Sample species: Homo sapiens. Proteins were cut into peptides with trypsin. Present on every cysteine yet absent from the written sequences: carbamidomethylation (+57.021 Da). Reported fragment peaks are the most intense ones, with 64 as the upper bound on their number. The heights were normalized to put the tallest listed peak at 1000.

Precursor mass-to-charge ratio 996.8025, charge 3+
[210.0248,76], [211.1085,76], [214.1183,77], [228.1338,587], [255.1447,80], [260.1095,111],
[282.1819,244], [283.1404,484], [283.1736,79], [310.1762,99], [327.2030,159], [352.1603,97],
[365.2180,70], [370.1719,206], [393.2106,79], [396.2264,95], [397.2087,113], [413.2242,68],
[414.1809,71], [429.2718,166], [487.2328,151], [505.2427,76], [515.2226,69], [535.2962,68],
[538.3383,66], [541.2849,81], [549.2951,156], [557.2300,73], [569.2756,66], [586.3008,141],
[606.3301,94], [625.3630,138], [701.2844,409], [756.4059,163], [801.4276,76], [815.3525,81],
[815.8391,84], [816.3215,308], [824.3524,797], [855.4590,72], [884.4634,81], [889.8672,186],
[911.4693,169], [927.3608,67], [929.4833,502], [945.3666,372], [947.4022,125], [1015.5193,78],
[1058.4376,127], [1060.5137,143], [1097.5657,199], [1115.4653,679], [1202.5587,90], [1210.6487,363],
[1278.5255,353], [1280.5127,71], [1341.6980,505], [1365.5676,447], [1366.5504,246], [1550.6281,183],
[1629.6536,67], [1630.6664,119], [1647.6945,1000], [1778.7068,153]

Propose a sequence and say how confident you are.
  LNVCVSKQPAIMPGQSYGLEDGSCSYK | very strong, 99%

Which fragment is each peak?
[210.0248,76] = unassigned, [211.1085,76] = b2-NH3, [214.1183,77] = int. NV, [228.1338,587] = b2, [255.1447,80] = unassigned, [260.1095,111] = unassigned,
[282.1819,244] = int. PAI, [283.1404,484] = int. PGQ, [283.1736,79] = unassigned, [310.1762,99] = y2, [327.2030,159] = b3, [352.1603,97] = unassigned,
[365.2180,70] = unassigned, [370.1719,206] = int. PGQS, [393.2106,79] = unassigned, [396.2264,95] = unassigned, [397.2087,113] = y3, [413.2242,68] = int. PAIM,
[414.1809,71] = int. MPGQ, [429.2718,166] = unassigned, [487.2328,151] = b4, [505.2427,76] = unassigned, [515.2226,69] = unassigned, [535.2962,68] = unassigned,
[538.3383,66] = unassigned, [541.2849,81] = unassigned, [549.2951,156] = b10^2+, [557.2300,73] = y4, [569.2756,66] = b5-NH3, [586.3008,141] = b5,
[606.3301,94] = unassigned, [625.3630,138] = unassigned, [701.2844,409] = y6, [756.4059,163] = unassigned, [801.4276,76] = b7, [815.3525,81] = y15-H2O^2+,
[815.8391,84] = y15-NH3^2+, [816.3215,308] = y7, [824.3524,797] = y15^2+, [855.4590,72] = unassigned, [884.4634,81] = unassigned, [889.8672,186] = y16^2+,
[911.4693,169] = b8-H2O, [927.3608,67] = y8-H2O, [929.4833,502] = b8, [945.3666,372] = y8, [947.4022,125] = unassigned, [1015.5193,78] = unassigned,
[1058.4376,127] = y9, [1060.5137,143] = unassigned, [1097.5657,199] = b10, [1115.4653,679] = y10, [1202.5587,90] = unassigned, [1210.6487,363] = b11,
[1278.5255,353] = y11, [1280.5127,71] = unassigned, [1341.6980,505] = b12, [1365.5676,447] = y12, [1366.5504,246] = unassigned, [1550.6281,183] = y14,
[1629.6536,67] = y15-H2O, [1630.6664,119] = y15-NH3, [1647.6945,1000] = y15, [1778.7068,153] = y16

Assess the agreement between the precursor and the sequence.
The error is +1.0 ppm relative to the theoretical m/z of 996.8015.

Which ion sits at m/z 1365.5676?
The signal at m/z 1365.5676 corresponds to y12, namely the last 12 residues (SYGLEDGSCSYK), charge 1+.

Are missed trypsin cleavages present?
The enzyme failed to cut after K7, giving a count of 1.

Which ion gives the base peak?
At m/z 1647.6945: y15, corresponding to the last 15 residues (PGQSYGLEDGSCSYK), charge 1+.